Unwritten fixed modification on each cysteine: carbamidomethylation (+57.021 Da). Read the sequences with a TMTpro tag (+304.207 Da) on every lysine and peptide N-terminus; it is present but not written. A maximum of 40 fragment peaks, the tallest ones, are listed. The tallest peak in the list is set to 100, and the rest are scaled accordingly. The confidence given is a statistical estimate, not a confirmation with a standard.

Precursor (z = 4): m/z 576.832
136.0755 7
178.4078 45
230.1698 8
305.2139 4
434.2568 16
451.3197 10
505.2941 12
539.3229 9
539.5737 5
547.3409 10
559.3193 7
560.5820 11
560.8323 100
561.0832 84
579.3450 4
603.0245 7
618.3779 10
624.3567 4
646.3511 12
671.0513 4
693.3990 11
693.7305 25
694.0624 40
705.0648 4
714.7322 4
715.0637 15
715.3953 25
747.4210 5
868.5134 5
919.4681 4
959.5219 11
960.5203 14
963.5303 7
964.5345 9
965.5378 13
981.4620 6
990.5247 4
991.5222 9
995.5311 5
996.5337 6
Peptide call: unassigned

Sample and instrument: Species sampled: Homo sapiens. Proteins were digested with trypsin. The measurements used Orbitrap Fusion Lumos as the mass spectrometer and HCD for fragmentation.